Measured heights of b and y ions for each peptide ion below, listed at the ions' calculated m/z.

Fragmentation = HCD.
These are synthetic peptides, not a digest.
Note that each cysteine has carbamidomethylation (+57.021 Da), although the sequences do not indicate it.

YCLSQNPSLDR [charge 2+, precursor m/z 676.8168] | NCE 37
175.119	54	y1
290.146	10	y2
294.161	1	y5++
324.101	64	b2
403.230	6	y3
437.185	6	b3
490.262	6	y4
587.315	73	y5
701.358	38	y6
829.416	23	y7
916.448	100	y8
1029.532	84	y9
1189.563	9	y10

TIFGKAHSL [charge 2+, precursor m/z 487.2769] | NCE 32
110.071	3	immonium H
132.102	3	y1
215.139	37	b2
219.134	10	y2
278.166	1	y5++
306.677	2	y6++
356.193	29	y3
362.207	1	b3
378.214	1	b7++
380.211	29	y7++
421.730	2	b8++
427.230	13	y4
436.753	4	y8++
547.324	1	b5
555.325	7	y5
612.346	33	y6
618.361	2	b6
755.420	2	b7
759.415	100	y7
842.452	1	b8
872.499	2	y8

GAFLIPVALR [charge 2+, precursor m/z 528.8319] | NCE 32
129.066	1	b2
175.119	3	y1
276.134	35	b3
278.184	4	y5++
288.203	1	y2
334.726	1	y6++
359.240	1	y3
389.218	22	b4
458.309	1	y4
502.302	2	b5
555.361	100	y5
599.355	1	b6
668.445	22	y6
781.529	10	y7
928.598	2	y8

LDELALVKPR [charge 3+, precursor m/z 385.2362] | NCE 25
175.119	2	y1
200.637	1	y3++
229.118	14	b2
250.171	2	y4++
272.172	13	y2
306.713	8	y5++
342.232	24	y6++
358.161	19	b3
398.774	29	y7++
400.267	22	y3
463.295	36	y8++
471.245	1	b4
490.295	1	b9++
499.335	30	y4
520.809	100	y9++
542.282	5	b5
612.419	20	y5
655.366	1	b6
683.456	22	y6
796.540	5	y7

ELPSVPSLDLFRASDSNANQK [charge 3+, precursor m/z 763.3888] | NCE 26
147.113	1	y1
243.134	4	b2
275.171	1	y2
340.187	1	b3
389.214	1	y3
427.219	1	b4
460.251	1	y4
526.287	1	b5
545.765	1	y10++
574.294	1	y5
619.300	1	y11++
661.326	3	y6
675.842	2	y12++
733.355	1	y13++
776.353	1	y7
789.897	1	y14++
833.413	2	y15++
863.385	1	y8
881.940	100	y16++
931.474	6	y17++
934.422	1	y9
950.476	1	b18++
974.990	9	y18++
1023.516	28	y19++
1090.524	1	y10
1350.676	1	y12
1762.872	1	y16

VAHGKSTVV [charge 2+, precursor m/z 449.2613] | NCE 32
118.086	16	y1
171.113	11	b2
217.155	18	y2
308.172	26	b3
341.188	10	b7++
364.208	100	y7++
365.193	6	b4
390.722	9	b8++
399.727	42	y8++
493.288	6	b5
580.320	6	b6
590.351	35	y6
681.368	13	b7
727.410	21	y7
780.436	8	b8
798.447	8	y8

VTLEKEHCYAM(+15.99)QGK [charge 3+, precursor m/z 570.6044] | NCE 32
147.113	28	y1
201.123	60	b2
204.134	28	y2
550.265	24	y5
634.282	29	y10++
689.810	27	b11++
698.803	49	y11++
713.329	16	y6
755.345	100	y12++
805.869	76	y13++
873.359	18	y7
1010.418	18	y8

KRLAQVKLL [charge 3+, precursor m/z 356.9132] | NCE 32
132.102	100	y1
199.647	5	b3++
235.166	25	b4++
245.186	31	y2
285.203	15	b2
299.195	3	b5++
300.708	2	y5++
348.729	9	b6++
373.281	43	y3
398.287	6	b3
412.777	17	b7++
469.319	65	b8++
469.325	65	b4
470.819	4	y8++
472.349	13	y4
597.383	75	b5
600.408	3	y5
696.452	85	b6
824.547	13	b7

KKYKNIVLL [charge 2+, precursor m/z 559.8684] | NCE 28
132.102	5	y1
245.186	43	y2
257.197	5	b2
344.254	2	y3
388.245	7	b6++
420.261	5	b3
437.779	46	b7++
494.321	100	b8++
495.821	5	y8++
548.355	3	b4
662.398	2	b5
699.476	2	y6
775.482	17	b6
862.540	11	y7
874.551	51	b7
987.635	7	b8
990.635	10	y8

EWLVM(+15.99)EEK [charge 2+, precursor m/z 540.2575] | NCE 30
147.113	7	y1
276.155	13	y2
316.129	15	b2
326.155	4	y5++
382.697	16	y6++
405.198	13	y3
429.213	3	b3
475.736	3	y7++
552.233	84	y4
651.302	100	y5
675.317	1	b5
764.386	81	y6
950.465	2	y7

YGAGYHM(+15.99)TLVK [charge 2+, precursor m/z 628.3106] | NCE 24
147.113	61	y1
221.092	34	b2
246.181	28	y2
292.129	19	b3
349.151	22	b4
359.265	7	y3
372.707	5	y6++
449.182	6	b8++
454.239	5	y7++
460.313	11	y4
482.750	56	y8++
505.724	10	b9++
512.214	20	b5
518.268	99	y9++
546.779	100	y10++
555.258	6	b10++
607.348	24	y5
649.273	23	b6
744.407	74	y6
796.308	7	b7
897.356	8	b8
907.471	19	y7
964.492	28	y8
1010.440	29	b9
1035.529	12	y9
1092.551	8	y10
1109.508	63	b10

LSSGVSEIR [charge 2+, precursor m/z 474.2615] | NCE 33
175.119	17	y1
201.123	18	b2
288.203	26	y2
302.177	2	y5++
345.177	1	b4
374.203	1	y7++
417.246	5	y3
444.245	1	b5
504.278	56	y4
603.346	13	y5
660.367	37	y6
747.400	100	y7
834.432	79	y8